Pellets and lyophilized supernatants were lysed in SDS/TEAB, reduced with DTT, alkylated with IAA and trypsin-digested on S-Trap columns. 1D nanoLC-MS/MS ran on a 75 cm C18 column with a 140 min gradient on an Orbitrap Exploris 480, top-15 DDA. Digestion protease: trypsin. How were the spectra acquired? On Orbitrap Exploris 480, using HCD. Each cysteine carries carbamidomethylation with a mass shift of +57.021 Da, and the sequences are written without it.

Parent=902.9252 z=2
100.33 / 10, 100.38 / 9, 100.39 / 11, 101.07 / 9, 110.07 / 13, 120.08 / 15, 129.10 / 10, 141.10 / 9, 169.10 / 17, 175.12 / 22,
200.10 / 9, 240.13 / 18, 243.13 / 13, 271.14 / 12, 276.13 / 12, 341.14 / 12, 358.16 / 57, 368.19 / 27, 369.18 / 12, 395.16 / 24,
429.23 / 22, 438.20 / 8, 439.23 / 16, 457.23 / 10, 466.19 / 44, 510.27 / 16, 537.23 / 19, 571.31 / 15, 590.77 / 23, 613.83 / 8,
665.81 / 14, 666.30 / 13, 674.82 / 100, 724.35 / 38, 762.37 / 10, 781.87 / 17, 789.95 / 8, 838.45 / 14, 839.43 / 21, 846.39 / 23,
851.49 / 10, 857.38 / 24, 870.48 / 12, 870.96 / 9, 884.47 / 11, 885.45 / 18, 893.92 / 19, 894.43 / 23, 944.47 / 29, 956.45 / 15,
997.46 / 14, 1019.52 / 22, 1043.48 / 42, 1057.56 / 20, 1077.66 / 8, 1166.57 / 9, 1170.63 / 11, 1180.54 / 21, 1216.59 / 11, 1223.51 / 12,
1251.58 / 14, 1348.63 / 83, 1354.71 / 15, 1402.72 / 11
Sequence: LEDVPAHSVGEYFADR
Confidence in the match: almost certain
PTMs: none
Precursor mass error: -3.8 ppm
Matched intensity: 53%
Observed mass: 1803.836 Da
Order not shown by the fragments: G10-D15
Fragment ions:
175.12	y1
857.38	y7
956.45	y8
1043.48	y9
1180.54	y10
590.77	y10(2+)
1251.58	y11
1348.63	y12
674.82	y12(2+)
724.35	y13(2+)
781.87	y14(2+)
846.39	y15(2+)
243.13	b2
358.16	b3
457.23	b4
762.37	b7
665.81	y12-H2O(2+)
429.23	a4
893.92	prec-H2O(2+)
141.10	internal PA-CO
169.10	internal PA
110.07	imm H
120.08	imm F
894.43	prec-H2O(2+) 13C